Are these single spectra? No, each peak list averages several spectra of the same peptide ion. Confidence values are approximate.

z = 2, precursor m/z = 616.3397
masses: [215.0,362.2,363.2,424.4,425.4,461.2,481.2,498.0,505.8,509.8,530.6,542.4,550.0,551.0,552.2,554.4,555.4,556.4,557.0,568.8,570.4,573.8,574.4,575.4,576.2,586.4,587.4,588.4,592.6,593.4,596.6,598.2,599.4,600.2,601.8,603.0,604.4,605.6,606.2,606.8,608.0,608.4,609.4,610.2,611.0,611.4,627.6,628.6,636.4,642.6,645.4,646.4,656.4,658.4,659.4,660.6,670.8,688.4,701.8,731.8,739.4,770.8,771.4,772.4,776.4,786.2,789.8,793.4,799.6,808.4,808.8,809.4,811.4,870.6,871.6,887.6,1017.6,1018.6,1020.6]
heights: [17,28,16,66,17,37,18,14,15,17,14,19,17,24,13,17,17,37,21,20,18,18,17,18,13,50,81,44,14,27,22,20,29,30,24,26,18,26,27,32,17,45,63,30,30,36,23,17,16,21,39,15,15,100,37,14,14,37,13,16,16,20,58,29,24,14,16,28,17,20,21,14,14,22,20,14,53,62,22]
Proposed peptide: TLFVLAYNYK
Probability: 0.99
Alternatives: none in contention
Mods: none | Backbone bonds with an ion: 6 of 9 | Residues whose order the peaks leave open: T1-L2, N8-K10
Fragment annotation:
424.4: y(3)
587.4: y(4)
658.4: y(5)
771.4: y(6)
870.6: y(7)
1017.6: y(8)
362.2: b(3)
461.2: b(4)
574.4: b(5)
645.4: b(6)
808.4: b(7)
556.4: b(5)-H2O
425.4: y(3) 13C
646.4: b(6) 13C
659.4: y(5) 13C
772.4: y(6) 13C

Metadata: Organism of origin: Danio rerio. Ions fragmented via CID. Fragment m/z values are accurate only to about 0.5.